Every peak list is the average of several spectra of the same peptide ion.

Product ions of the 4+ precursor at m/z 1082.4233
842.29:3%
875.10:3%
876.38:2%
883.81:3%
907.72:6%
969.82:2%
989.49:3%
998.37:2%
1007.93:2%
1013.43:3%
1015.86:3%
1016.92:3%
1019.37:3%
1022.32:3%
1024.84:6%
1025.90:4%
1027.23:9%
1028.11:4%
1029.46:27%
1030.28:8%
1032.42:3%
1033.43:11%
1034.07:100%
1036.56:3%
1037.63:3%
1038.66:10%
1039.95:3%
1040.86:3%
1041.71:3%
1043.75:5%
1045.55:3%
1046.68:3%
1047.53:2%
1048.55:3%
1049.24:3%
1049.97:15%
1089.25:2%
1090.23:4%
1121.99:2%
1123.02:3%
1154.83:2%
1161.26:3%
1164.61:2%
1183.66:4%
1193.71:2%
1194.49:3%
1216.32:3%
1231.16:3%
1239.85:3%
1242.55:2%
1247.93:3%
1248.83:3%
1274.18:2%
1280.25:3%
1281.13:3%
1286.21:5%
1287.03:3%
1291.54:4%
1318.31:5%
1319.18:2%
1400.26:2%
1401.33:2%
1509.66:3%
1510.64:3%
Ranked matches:
  NYNMEVDRNEEDNKGEDES(ph)DT(ph)HDEHGEDNVYLLNK (confidence 50%)
  NYNMEVDRNEEDNKGEDES(ph)DTHDEHGEDNVY(ph)LLNK (confidence 15%)
  NY(ph)NMEVDRNEEDNKGEDES(ph)DTHDEHGEDNVYLLNK (confidence 10%)
  NYNMEVDRNEEDNKGEDESDT(ph)HDEHGEDNVY(ph)LLNK (confidence 5%)
  something unlisted (confidence 20%)
The peaks do not settle the modification site.
Marked peaks (top candidate):
1027.23: b17^2+
1164.61: y10
1183.66: b20-H3PO4^2+
1274.18: b21-H3PO4^2+
1509.66: b12
1510.64: b12 M+1

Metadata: Source organism: Plasmodium falciparum. Peptides were fragmented with CID. Fragment masses are of low resolution, good to about 0.5 m/z.